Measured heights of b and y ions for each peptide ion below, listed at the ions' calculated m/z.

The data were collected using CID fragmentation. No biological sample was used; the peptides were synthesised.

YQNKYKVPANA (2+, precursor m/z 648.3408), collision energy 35
204.098: 5% y2
275.135: 6% y3
292.129: 19% b2
372.188: 78% y4
406.172: 8% b3
471.256: 9% y5
502.780: 22% y9 2+
511.277: 3% b8 2+
534.267: 25% b4
546.795: 10% b9 2+
566.809: 5% y10 2+
599.351: 24% y6
603.817: 53% b10 2+
697.330: 14% b5
762.414: 46% y7
825.425: 15% b6
890.509: 15% y8
924.494: 100% b7
1004.552: 19% y9
1092.584: 11% b9

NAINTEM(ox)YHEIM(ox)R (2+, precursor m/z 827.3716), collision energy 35
299.171: 28% b3
322.154: 12% y2
413.214: 7% b4
435.238: 28% y3
506.223: 4% y7 2+
514.262: 7% b5
564.281: 58% y4
621.268: 17% y9 2+
643.305: 9% b6
678.290: 47% y10 2+
701.340: 64% y5
734.832: 100% y11 2+
740.316: 4% b12 2+
770.350: 21% y12 2+
790.340: 5% b7
864.403: 45% y6
953.403: 8% b8
1011.439: 47% y7
1090.462: 45% b9
1140.481: 37% y8
1219.505: 33% b10
1241.529: 38% y9
1332.589: 24% b11
1355.572: 70% y10
1468.656: 4% y11
1479.624: 13% b12

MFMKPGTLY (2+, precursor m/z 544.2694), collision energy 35
182.081: 13% y1
269.629: 6% b4 2+
279.116: 37% b2
295.165: 7% y2
318.156: 1% b5 2+
396.213: 4% y3
397.190: 4% b7 2+
410.157: 16% b3
453.234: 28% y4
478.749: 11% y8 2+
538.252: 2% b4
550.287: 7% y5
678.382: 22% y6
692.326: 1% b6
793.374: 9% b7
809.423: 100% y7
906.458: 23% b8
956.491: 18% y8

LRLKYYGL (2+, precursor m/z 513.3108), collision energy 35
189.123: 9% y2
270.192: 14% b2
337.721: 5% b5 2+
352.187: 15% y3
383.277: 7% b3
419.253: 44% b6 2+
447.763: 40% b7 2+
456.769: 100% y7 2+
643.345: 3% y5
674.435: 35% b5
756.429: 12% y6
837.498: 21% b6
894.520: 11% b7
912.530: 4% y7

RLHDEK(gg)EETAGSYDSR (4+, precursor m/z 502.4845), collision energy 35
175.119: 1% y1
204.129: 2% b3 2+
262.151: 80% y2
270.192: 16% b2
314.140: 15% y5 2+
326.164: 5% b5 2+
342.651: 17% y6 2+
377.178: 51% y3
378.170: 18% y7 2+
384.520: 4% b8 3+
407.251: 9% b3
418.202: 29% b9 3+
428.693: 7% y8 2+
441.881: 100% b10 3+
447.233: 5% b6 2+
452.872: 1% y11 3+
460.888: 26% b11 3+
489.899: 14% b12 3+
493.215: 93% y9 2+
495.887: 2% y12 3+
511.754: 7% b7 2+
522.278: 7% b4
534.229: 2% y13 3+
540.241: 57% y4
544.253: 9% b13 3+
557.736: 1% y10 2+
579.915: 2% y14 3+
582.596: 77% b14 3+
611.606: 2% b15 3+
617.610: 16% y15 3+
627.273: 69% y5
651.321: 4% b5
662.318: 49% b10 2+
678.805: 1% y11 2+
684.295: 62% y6
690.829: 20% b11 2+
734.345: 18% b12 2+
743.326: 1% y12 2+
755.332: 8% y7
800.840: 1% y13 2+

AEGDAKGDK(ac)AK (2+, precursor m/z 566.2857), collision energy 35
201.087: 13% b2
218.150: 4% y2
258.108: 3% b3
315.148: 2% b7 2+
344.703: 3% y6 2+
373.135: 14% b4
380.222: 21% y7 2+
388.255: 37% y3
437.735: 7% y8 2+
444.173: 12% b5
457.714: 7% b9 2+
466.246: 100% y9 2+
503.282: 4% y4
530.767: 26% y10 2+
560.304: 63% y5
572.267: 2% b6
629.289: 2% b7
688.399: 32% y6
744.316: 31% b8
759.436: 44% y7
874.463: 4% y8
914.421: 10% b9
931.484: 30% y9
985.458: 21% b10

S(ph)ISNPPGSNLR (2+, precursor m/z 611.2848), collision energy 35
175.119: 2% y1
281.090: 18% b2
288.203: 2% y2
322.180: 1% y6 2+
368.122: 3% b3
370.706: 9% y7 2+
402.246: 2% y3
427.728: 4% y8 2+
471.244: 6% y9 2+
482.165: 16% b4
489.278: 6% y4
527.786: 2% y10 2+
546.299: 7% y5
579.217: 21% b5
643.352: 4% y6
733.292: 3% b7
740.405: 100% y7
854.448: 9% y8
934.367: 1% b9
941.480: 8% y9
1047.451: 9% b10

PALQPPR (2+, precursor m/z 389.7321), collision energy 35
169.097: 36% b2
175.119: 12% y1
249.145: 24% y4 2+
272.172: 8% y2
282.181: 20% b3
305.687: 4% y5 2+
341.206: 4% y6 2+
369.224: 100% y3
410.240: 32% b4
497.283: 40% y4
610.367: 64% y5
681.404: 20% y6

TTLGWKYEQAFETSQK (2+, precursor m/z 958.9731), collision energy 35
362.203: 9% y3
373.208: 3% b4
463.251: 19% y4
559.287: 10% b5
592.294: 16% y5
615.786: 2% y10 2+
663.330: 2% b11 2+
679.833: 11% y11 2+
687.382: 8% b6
727.851: 3% b12 2+
739.362: 26% y6
772.873: 13% y12 2+
778.375: 4% b13 2+
801.383: 30% y13 2+
810.399: 27% y7
821.891: 2% b14 2+
850.446: 20% b7
857.925: 52% y14 2+
885.920: 10% b15 2+
908.449: 13% y15 2+
938.458: 47% y8
979.488: 17% b8
1067.500: 34% y9
1107.547: 11% b9
1178.584: 16% b10
1230.564: 100% y10
1325.652: 14% b11
1358.659: 52% y11
1454.695: 19% b12
1544.738: 6% y12
1555.743: 9% b13
1601.759: 10% y13
1642.775: 4% b14
1714.844: 1% y14
1770.833: 4% b15

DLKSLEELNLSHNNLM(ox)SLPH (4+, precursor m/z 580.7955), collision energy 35
229.118: 3% b2
253.130: 9% y2
300.644: 6% y5 2+
343.690: 1% b6 2+
357.213: 14% b3
366.214: 2% y3
408.211: 3% b7 2+
426.880: 2% y11 3+
453.246: 26% y4
464.753: 7% b8 2+
502.589: 9% y13 3+
521.774: 9% b9 2+
536.606: 28% b14 3+
539.759: 5% y9 2+
545.603: 2% y14 3+
557.329: 6% b5
583.275: 3% y10 2+
588.618: 1% y15 3+
600.281: 49% y5
621.832: 2% b11 2+
623.312: 43% b16 3+
639.817: 11% y11 2+
652.323: 3% b17 3+
686.372: 10% b6
690.362: 3% b12 2+
696.838: 56% y12 2+
698.021: 20% y18 3+
713.365: 5% y6
722.368: 2% b19 3+
735.716: 1% y19 3+
747.383: 5% b13 2+
753.380: 5% y13 2+
804.405: 100% b14 2+
815.415: 24% b7
817.901: 4% y14 2+
860.947: 19% b15 2+
928.499: 5% b8
934.465: 1% b16 2+
941.451: 1% y8
1042.542: 4% b9

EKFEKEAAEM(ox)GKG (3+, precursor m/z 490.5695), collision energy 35
408.191: 13% y4
468.726: 20% y9 2+
533.248: 13% y10 2+
537.234: 13% y5
606.782: 100% y11 2+
608.271: 33% y6
679.308: 13% y7

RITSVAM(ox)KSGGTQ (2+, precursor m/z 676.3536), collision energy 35
371.240: 10% b3
449.199: 20% y5
458.272: 10% b4
495.774: 20% b9 2+
557.341: 100% b5
577.294: 30% y6
603.319: 70% b12 2+
628.378: 100% b6
724.329: 20% y7
775.413: 70% b7
795.367: 30% y8
903.508: 70% b8
990.540: 20% b9
1104.583: 10% b11
1205.631: 10% b12

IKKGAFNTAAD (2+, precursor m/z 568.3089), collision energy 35
205.082: 5% y2
242.186: 6% b2
276.119: 2% y3
370.281: 2% b3
377.167: 3% y4
427.303: 2% b4
430.753: 3% b8 2+
466.272: 31% b9 2+
491.210: 7% y5
498.340: 8% b5
501.790: 100% b10 2+
511.767: 17% y10 2+
638.278: 3% y6
645.408: 9% b6
709.315: 1% y7
759.451: 11% b7
766.337: 5% y8
860.499: 7% b8
894.432: 26% y9
931.536: 14% b9
1002.573: 1% b10
1022.527: 1% y10

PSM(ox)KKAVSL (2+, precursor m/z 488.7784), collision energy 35
185.092: 13% b2
219.134: 53% y2
332.127: 7% b3
379.715: 73% b7 2+
389.239: 7% y4
396.736: 33% y7 2+
423.231: 100% b8 2+
440.252: 67% y8 2+
460.222: 13% b4
517.334: 20% y5
588.317: 13% b5
645.429: 20% y6
659.354: 13% b6
758.423: 60% b7
792.465: 13% y7
879.497: 13% y8